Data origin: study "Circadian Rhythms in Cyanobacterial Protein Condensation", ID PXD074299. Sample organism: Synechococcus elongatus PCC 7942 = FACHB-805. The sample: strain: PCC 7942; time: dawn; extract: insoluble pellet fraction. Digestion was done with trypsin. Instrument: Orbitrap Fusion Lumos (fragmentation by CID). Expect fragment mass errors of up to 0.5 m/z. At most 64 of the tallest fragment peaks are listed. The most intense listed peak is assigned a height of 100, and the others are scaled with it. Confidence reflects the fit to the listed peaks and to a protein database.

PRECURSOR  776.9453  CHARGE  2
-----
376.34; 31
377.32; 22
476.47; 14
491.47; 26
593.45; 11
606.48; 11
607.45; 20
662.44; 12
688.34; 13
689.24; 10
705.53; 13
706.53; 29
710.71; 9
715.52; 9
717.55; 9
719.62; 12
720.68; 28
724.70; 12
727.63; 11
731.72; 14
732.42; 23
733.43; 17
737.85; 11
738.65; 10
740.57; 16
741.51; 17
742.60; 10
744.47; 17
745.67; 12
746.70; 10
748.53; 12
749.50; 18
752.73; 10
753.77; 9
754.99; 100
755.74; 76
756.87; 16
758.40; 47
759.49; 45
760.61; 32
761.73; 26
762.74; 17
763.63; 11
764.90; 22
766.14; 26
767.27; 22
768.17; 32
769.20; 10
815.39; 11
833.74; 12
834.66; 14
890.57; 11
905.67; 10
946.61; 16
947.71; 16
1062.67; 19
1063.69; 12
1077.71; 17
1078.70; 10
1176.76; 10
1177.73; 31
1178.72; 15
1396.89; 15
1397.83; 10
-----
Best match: (tmt)-FVMLNLDDK(tmt), probability 99%
Mods: a TMT 6/10/11-plex tag on the N-terminus and a TMT 6/10/11-plex tag on K9
Monoisotopic mass: 1551.8736 Da
Error: +1.5 ppm
Share of listed intensity explained: 26%
Protein: Valine--tRNA ligase (valS, Q5N3J4)
Position in protein: 610-618
Precursor neutral mass: 1551.876 Da
Residues the ladder does not order: L4-N5
Fragment ions:
* 376.34 = y1
* 377.32 = b1
* 476.47 = b2
* 491.47 = y2
* 606.48 = y3
* 607.45 = b3
* 719.62 = y4
* 768.17 = p-H2O 2+
* 834.66 = b5
* 946.61 = y6
* 1062.67 = b7
* 1063.69 = b7 M+1
* 1077.71 = y7
* 1078.70 = y7 M+1
* 1176.76 = y8
* 1177.73 = b8
* 1178.72 = b8 M+1